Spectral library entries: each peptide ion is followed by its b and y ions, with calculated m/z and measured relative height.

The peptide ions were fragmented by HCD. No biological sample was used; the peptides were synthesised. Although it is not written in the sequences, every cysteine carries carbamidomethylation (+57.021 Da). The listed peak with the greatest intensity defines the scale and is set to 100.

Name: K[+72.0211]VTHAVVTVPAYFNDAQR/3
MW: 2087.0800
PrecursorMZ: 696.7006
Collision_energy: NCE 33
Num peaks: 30
175.119 10 y(1)
201.123 2 b(3) 2+
300.192 2 b(2)
303.178 3 y(2)
305.171 4 b(5) 2+
354.706 10 b(6) 2+
374.215 24 y(3)
401.239 2 b(3)
404.240 5 b(7) 2+
454.764 7 b(8) 2+
457.212 1 y(7) 2+
489.242 8 y(4)
504.298 1 b(9) 2+
538.298 8 b(4)
541.257 30 y(9) 2+
603.284 25 y(5)
609.336 31 b(5)
641.315 1 y(11) 2+
708.404 40 b(6)
750.353 39 y(6)
807.472 26 b(7)
908.520 24 b(8)
913.416 55 y(7)
984.453 36 y(8)
1007.588 12 b(9)
1081.506 100 y(9)
1175.678 2 b(11)
1180.575 2 y(10)
1281.622 1 y(11)
1479.759 1 y(13)

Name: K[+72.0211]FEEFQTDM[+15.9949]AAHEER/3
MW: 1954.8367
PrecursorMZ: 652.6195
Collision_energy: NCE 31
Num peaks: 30
175.119 100 y(1)
285.635 16 y(4) 2+
304.162 64 y(2)
321.154 5 y(5) 2+
348.192 79 b(2)
356.672 2 y(6) 2+
430.190 24 y(7) 2+
433.204 38 y(3)
441.206 1 b(6) 2+
477.234 62 b(3)
487.703 12 y(8) 2+
538.227 31 y(9) 2+
570.263 96 y(4)
602.257 21 y(10) 2+
606.277 42 b(4)
641.300 77 y(5)
658.279 12 b(10) 2+
675.791 55 y(11) 2+
712.337 52 y(6)
740.312 21 y(12) 2+
753.345 16 b(5)
804.833 57 y(13) 2+
859.373 24 y(7)
878.368 18 y(14) 2+
881.404 5 b(6)
974.400 39 y(8)
1075.447 53 y(9)
1097.479 6 b(8)
1203.506 13 y(10)
1350.574 2 y(11)

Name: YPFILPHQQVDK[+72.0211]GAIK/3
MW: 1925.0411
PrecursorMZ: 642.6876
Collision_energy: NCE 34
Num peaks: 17
147.113 100 y(1)
260.197 67 y(2)
261.123 21 b(2)
331.234 84 y(3)
408.192 10 b(3)
588.372 15 y(5)
598.325 28 y(10) 2+
646.852 45 y(11) 2+
703.394 15 y(12) 2+
703.398 15 y(6)
731.413 9 b(6)
759.936 12 y(13) 2+
802.467 11 y(7)
833.470 8 y(14) 2+
930.525 9 y(8)
1058.584 14 y(9)
1292.696 29 y(11)

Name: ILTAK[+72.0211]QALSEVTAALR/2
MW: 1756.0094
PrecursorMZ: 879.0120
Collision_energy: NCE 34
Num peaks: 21
175.119 36 y(1)
227.175 24 b(2)
288.203 6 y(2)
328.223 14 b(3)
359.240 9 y(3)
399.260 4 b(4)
430.277 6 y(4)
480.280 5 y(9) 2+
531.325 17 y(5)
599.376 6 b(5)
630.393 17 y(6)
679.886 4 y(12) 2+
759.436 15 y(7)
798.472 4 b(7)
846.468 69 y(8)
959.552 71 y(9)
1030.589 96 y(10)
1158.648 100 y(11)
1358.764 48 y(12)
1429.801 24 y(13)
1530.849 27 y(14)

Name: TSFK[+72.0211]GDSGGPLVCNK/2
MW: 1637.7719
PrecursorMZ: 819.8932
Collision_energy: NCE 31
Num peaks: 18
147.113 100 y(1)
189.087 32 b(2)
261.156 92 y(2)
336.155 50 b(3)
422.721 5 y(8) 2+
503.727 7 b(10) 2+
520.255 7 y(4)
536.271 38 b(4)
633.339 17 y(5)
708.320 19 b(6)
725.853 13 y(13) 2+
787.413 50 y(7)
795.352 3 b(7)
844.435 36 y(8)
852.373 6 b(8)
1103.515 43 y(11)
1119.532 19 b(11)
1492.674 8 b(14)

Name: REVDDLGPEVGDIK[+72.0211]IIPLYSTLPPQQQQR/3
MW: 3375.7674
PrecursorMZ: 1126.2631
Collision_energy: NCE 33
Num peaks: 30
175.119 9 y(1)
303.178 2 y(2)
385.219 1 b(3)
392.707 5 y(6) 2+
431.236 2 y(3)
441.233 20 y(7) 2+
500.246 4 b(4)
615.273 12 b(5)
687.353 2 y(5)
728.357 7 b(6)
784.406 5 y(6)
785.379 6 b(7)
798.399 6 b(14) 2+
854.941 2 b(15) 2+
881.459 100 y(7)
994.543 10 y(8)
1011.474 8 b(9)
1095.591 5 y(9)
1110.543 8 b(10)
1167.564 3 b(11)
1182.623 9 y(10)
1282.591 18 b(12)
1345.686 7 y(11)
1395.675 10 b(13)
1458.770 2 y(12)
1555.823 38 y(13)
1595.791 5 b(14)
1668.907 3 y(14)
1708.875 7 b(15)
1821.959 7 b(16)

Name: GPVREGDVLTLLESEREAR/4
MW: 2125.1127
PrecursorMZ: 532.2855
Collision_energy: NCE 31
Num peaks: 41
155.081 5 b(2)
175.119 7 y(1)
205.629 1 b(4) 2+
246.156 17 y(2)
254.150 8 b(3)
266.154 3 y(4) 2+
330.675 1 y(5) 2+
356.175 5 b(7) 2+
368.200 1 y(9) 3+
374.191 7 y(6) 2+
375.199 2 y(3)
405.709 6 b(8) 2+
410.251 4 b(4)
438.712 11 y(7) 2+
462.251 2 b(9) 2+
495.254 37 y(8) 2+
512.775 1 b(10) 2+
531.300 1 y(4)
539.294 2 b(5)
551.796 37 y(9) 2+
569.317 2 b(11) 2+
596.315 2 b(6)
602.320 100 y(10) 2+
624.997 3 y(16) 3+
658.020 10 y(17) 3+
658.862 25 y(11) 2+
690.371 1 y(18) 3+
690.380 1 b(13) 2+
708.396 2 y(12) 2+
711.342 41 b(7)
747.374 1 y(6)
765.910 1 y(13) 2+
794.420 1 y(14) 2+
810.410 36 b(8)
858.942 1 y(15) 2+
876.417 1 y(7)
923.495 7 b(9)
976.508 1 b(18) 2+
989.501 1 y(8)
1024.542 1 b(10)
1137.626 1 b(11)

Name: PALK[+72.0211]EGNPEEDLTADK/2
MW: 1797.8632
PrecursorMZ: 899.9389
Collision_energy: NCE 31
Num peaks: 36
147.113 20 y(1)
169.097 100 b(2)
262.140 28 y(2)
282.181 53 b(3)
333.177 25 y(3)
434.225 35 y(4)
440.232 2 b(8) 2+
482.297 37 b(4)
547.309 32 y(5)
566.262 3 y(10) 2+
611.340 30 b(5)
626.788 1 b(11) 2+
662.336 14 y(6)
668.361 16 b(6)
733.854 2 b(13) 2+
759.352 4 y(13) 2+
782.404 38 b(7)
791.378 15 y(7)
815.894 10 y(14) 2+
851.413 1 y(15) 2+
879.457 1 b(8)
920.421 8 y(8)
1008.500 3 b(9)
1017.474 86 y(9)
1131.516 14 y(10)
1137.542 3 b(10)
1188.538 59 y(11)
1252.569 8 b(11)
1317.580 56 y(12)
1365.653 1 b(12)
1466.701 2 b(13)
1517.697 27 y(13)
1537.738 1 b(14)
1630.781 9 y(14)
1652.765 1 b(15)
1701.818 3 y(15)

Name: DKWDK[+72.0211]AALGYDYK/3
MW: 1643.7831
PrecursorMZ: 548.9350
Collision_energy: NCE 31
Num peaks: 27
147.113 100 y(1)
273.121 2 b(4) 2+
294.637 1 y(4) 2+
310.176 18 y(2)
323.148 1 y(5) 2+
373.179 14 b(5) 2+
379.690 2 y(6) 2+
408.698 2 b(6) 2+
415.208 1 y(7) 2+
425.203 2 y(3)
430.208 3 b(3)
444.217 4 b(7) 2+
545.235 6 b(4)
588.266 5 y(4)
608.298 3 y(10) 2+
645.288 25 y(5)
701.338 1 y(11) 2+
745.352 7 b(5)
749.846 4 b(12) 2+
758.372 24 y(6)
765.385 1 y(12) 2+
816.389 11 b(6)
829.409 6 y(7)
887.426 11 b(7)
900.446 1 y(8)
1000.510 1 b(8)
1220.595 1 b(10)